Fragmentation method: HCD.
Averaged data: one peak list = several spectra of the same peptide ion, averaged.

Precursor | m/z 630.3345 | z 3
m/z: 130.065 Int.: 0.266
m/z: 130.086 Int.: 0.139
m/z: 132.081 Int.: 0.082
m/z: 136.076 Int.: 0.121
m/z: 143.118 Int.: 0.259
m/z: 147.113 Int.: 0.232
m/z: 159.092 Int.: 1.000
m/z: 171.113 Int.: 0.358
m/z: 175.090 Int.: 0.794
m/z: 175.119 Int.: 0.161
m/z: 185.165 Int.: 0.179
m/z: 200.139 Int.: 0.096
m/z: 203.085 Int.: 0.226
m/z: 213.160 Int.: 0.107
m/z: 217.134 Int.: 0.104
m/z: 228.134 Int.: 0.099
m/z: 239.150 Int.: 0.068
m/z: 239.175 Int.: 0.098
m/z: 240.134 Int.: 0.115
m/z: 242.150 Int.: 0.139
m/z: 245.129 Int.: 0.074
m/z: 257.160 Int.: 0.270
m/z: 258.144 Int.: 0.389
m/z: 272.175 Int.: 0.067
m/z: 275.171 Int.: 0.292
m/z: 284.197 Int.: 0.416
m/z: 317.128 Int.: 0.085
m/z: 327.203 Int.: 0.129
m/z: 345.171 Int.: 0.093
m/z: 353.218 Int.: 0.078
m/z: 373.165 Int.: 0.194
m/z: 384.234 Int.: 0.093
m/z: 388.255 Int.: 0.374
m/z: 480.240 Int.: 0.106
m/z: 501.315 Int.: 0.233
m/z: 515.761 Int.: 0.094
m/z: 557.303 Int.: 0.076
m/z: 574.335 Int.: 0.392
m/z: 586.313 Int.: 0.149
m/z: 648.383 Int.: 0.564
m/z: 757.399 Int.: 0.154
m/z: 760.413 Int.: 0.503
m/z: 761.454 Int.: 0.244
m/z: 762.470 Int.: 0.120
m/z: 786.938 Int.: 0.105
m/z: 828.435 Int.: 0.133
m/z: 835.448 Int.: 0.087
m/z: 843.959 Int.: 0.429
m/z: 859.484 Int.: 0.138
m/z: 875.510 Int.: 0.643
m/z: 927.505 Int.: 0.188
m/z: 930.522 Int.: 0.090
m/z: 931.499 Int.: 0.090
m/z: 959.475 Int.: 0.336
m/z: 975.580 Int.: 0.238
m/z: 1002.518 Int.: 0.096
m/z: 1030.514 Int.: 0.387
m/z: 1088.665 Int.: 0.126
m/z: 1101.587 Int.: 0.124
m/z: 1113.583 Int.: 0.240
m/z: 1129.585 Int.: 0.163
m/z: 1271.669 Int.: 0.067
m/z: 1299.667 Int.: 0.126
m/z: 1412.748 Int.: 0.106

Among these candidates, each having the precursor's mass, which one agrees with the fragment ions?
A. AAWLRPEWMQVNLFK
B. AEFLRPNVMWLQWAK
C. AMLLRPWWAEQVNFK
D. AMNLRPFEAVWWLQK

Choice D (AMNLRPFEAVWWLQK).

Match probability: 0.99
Assignments: 147.113 y_1; 275.171 y_2; 388.255 y_3; 574.335 y_4; 760.413 y_5; 859.484 y_6; 930.522 y_7; 786.938 y_12^2+; 843.959 y_13^2+; 203.085 b_2; 317.128 b_3; 586.313 b_5; 959.475 b_8; 480.240 b_8^2+; 1030.514 b_9; 515.761 b_9^2+; 1129.585 b_10; 130.086 y_1-NH3; 257.160 y_2-H2O; 258.144 y_2-NH3; 557.303 y_4-NH3; 835.448 y_13-NH3^2+; 175.090 a_2; 1002.518 a_9; 1101.587 a_10; 143.118 internal-AV-CO; 171.113 internal-AV; 200.139 internal-NL-CO; 217.134 internal-PF-CO; 228.134 internal-NL; 242.150 internal-LQ; 245.129 internal-PF; 345.171 internal-WW-CO; 373.165 internal-WW; 384.234 internal-NLR; 159.092 immonium W